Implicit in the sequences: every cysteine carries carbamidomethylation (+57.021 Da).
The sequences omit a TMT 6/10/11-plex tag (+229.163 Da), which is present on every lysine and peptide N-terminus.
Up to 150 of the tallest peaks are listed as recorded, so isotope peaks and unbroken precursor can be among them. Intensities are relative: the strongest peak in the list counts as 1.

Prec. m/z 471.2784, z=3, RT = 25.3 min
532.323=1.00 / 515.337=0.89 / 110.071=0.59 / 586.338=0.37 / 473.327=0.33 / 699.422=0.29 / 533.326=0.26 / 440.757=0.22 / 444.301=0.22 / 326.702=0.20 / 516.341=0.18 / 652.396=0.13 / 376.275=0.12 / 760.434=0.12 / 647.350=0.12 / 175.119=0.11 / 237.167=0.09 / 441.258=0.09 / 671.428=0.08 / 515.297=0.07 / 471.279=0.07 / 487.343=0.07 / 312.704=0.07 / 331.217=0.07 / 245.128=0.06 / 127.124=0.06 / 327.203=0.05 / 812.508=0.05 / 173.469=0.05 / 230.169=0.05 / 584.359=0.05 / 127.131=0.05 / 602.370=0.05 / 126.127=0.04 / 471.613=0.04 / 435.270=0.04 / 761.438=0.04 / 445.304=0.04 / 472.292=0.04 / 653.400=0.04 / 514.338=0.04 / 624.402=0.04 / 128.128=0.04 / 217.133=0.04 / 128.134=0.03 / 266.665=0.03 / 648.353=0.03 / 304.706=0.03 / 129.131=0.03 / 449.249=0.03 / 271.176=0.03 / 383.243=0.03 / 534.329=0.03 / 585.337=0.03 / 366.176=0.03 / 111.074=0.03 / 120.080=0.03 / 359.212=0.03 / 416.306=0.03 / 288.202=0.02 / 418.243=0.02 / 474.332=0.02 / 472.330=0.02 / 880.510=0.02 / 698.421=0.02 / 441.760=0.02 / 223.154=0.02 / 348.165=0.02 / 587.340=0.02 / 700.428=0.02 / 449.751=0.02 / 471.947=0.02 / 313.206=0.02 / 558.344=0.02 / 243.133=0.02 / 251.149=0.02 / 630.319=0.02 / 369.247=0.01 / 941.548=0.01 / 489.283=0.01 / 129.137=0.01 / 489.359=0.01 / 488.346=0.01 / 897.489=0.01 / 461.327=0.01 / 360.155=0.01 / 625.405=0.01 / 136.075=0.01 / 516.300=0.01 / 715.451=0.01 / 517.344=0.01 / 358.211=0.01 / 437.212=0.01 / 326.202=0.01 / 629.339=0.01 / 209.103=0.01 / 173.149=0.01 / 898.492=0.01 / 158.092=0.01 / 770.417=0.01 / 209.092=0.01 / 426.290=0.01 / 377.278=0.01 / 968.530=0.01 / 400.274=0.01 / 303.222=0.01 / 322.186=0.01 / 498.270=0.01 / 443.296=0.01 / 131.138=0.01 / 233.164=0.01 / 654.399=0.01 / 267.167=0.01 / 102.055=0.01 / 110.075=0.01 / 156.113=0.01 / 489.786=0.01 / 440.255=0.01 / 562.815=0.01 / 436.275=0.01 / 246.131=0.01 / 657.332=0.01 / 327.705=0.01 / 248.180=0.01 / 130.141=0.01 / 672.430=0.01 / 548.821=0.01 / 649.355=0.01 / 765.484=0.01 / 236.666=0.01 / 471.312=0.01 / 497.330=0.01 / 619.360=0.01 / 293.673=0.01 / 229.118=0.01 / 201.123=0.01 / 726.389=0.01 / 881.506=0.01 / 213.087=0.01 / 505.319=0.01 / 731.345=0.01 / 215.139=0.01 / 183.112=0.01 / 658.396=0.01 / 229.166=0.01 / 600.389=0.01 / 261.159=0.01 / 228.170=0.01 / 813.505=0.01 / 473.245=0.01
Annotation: 175.12 is y1 +R, 288.20 is y2 +I, 435.27 is y3 +F, 532.32 is y4 +P, 266.67 is y4^2+, 647.35 is y5 +D, 760.43 is y6 +L, 897.49 is y7 +H, 449.25 is y7^2+, 968.53 is y8 +A, 331.22 is b1 +T, 444.30 is b2 +L, 515.34 is b3 +A, 652.40 is b4 +H, 326.70 is b4^2+, 765.48 is b5 +L, 383.24 is b5^2+, 880.51 is b6 +D, 440.76 is b6^2+, 489.28 is b7^2+ +P, 562.82 is b8^2+ +F, 619.36 is b9^2+ +I, 158.09 is y1-17, 271.18 is y2-17, 418.24 is y3-17, 515.30 is y4-17, 629.34 is y5-18, 630.32 is y5-17, 426.29 is b2-18, 497.33 is b3-18, 303.22 is a1, 416.31 is a2, 487.34 is a3, 624.40 is a4, 471.28 is precursor^3+, 201.12 is int. LD-28, 209.10 is int. AH, 213.09 is int. DP, 217.13 is int. PF-28, 223.15 is int. HL-28, 229.12 is int. LD, 233.16 is int. FI-28, 245.13 is int. PF, 251.15 is int. HL, 261.16 is int. FI, 322.19 is int. LAH, 358.21 is int. PFI, 360.16 is int. DPF, 366.18 is int. HLD, 437.21 is int. AHLD, 110.07 is imm(H), 120.08 is imm(F), 230.17 is whole tag, 126.13 is reporter ion, 127.12 is reporter ion, 127.13 is reporter ion, 128.13 is reporter ion, 128.13 is reporter ion, 129.13 is reporter ion, 129.14 is reporter ion, 130.14 is reporter ion, 131.14 is reporter ion, 111.07 is imm(H) M+1, 246.13 is int. PF M+1, 267.17 is y4^2+ M+1, 327.20 is b4^2+ M+1, 327.71 is b4^2+ M+2, 436.28 is y3 M+1, 441.26 is b6^2+ M+1, 441.76 is b6^2+ M+2, 445.30 is b2 M+1, 449.75 is y7^2+ M+1, 471.61 is precursor^3+ M+1, 471.95 is precursor^3+ M+2, 488.35 is a3 M+1, 489.79 is b7^2+ M+1, 516.30 is y4-17 M+1, 516.34 is b3 M+1, 517.34 is b3 M+2, 533.33 is y4 M+1, 534.33 is y4 M+2, 625.41 is a4 M+1, 648.35 is y5 M+1, 649.36 is y5 M+2, 653.40 is b4 M+1, 654.40 is b4 M+2, 761.44 is y6 M+1, 881.51 is b6 M+1, 898.49 is y7 M+1
Matches:
* TLAHLDPFIR [0.99]
Modifications: only the fixed ones; Chemical formula: C63[13C]4H107N16[15N]O16; Calculated mass: 1410.8186 Da; Error: -3.7 ppm; Share of listed intensity explained: 73%; Backbone bonds with an ion: 9 of 9; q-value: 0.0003; Neutral mass: 1410.813 Da

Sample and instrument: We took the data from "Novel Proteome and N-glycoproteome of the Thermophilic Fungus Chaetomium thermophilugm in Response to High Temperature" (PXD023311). Origin (species): Thermochaetoides thermophila. Recorded for this sample: strain: CGMCC 3.17990; material: mycelium; medium: CCM medium; time: 3 days growth; temperature: 30, 50 and 55 °C mixed in one TMT set; fraction: 1. Cleaved with trypsin. The instrument was Q Exactive Plus, and the fragmentation method was HCD.